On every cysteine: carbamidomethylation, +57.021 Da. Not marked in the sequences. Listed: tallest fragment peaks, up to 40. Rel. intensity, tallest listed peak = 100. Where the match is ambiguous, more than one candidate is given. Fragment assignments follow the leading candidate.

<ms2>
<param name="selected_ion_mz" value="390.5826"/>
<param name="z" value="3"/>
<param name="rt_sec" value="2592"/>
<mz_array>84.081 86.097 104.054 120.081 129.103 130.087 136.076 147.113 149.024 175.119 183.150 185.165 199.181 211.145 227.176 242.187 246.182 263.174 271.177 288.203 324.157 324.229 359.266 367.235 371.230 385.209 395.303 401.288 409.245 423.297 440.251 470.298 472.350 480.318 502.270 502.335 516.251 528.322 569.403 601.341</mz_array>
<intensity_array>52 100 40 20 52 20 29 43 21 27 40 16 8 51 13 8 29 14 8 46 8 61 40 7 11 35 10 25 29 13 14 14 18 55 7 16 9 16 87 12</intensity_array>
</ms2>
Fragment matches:
m/z 147.113: y1
m/z 246.182: y2
m/z 359.266: y3
m/z 472.350: y4
m/z 569.403: y5
m/z 242.187: b2
m/z 371.230: b3
m/z 470.298: b4
m/z 601.341: b5
m/z 129.103: y1-H2O
m/z 130.087: y1-NH3
m/z 324.229: internal-PIL
m/z 423.297: internal-PILV
m/z 84.081: imm K-NH3
m/z 86.097: imm L/I
m/z 104.054: imm M
ID: IKEVMPILVK (almost certain)
PTMs: none
Molecular formula: C55H100N12O13S
Monoisotopic mass: 1168.7254 Da
Mass error: +0.5 ppm
Share of listed intensity explained: 53%
Backbone bonds with an ion: 8 of 9
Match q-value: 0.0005
Neutral mass: 1168.726 Da
Stretches of unproven order: I1-K2

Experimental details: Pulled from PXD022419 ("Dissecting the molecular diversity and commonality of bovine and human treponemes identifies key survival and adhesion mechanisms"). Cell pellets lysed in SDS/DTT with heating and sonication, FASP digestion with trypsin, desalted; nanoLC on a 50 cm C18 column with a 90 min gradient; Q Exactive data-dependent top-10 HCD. The sample: organism: Treponema phagedenis; material: cell pellet. Enzymatic digestion was performed using trypsin. Instrument | Q Exactive.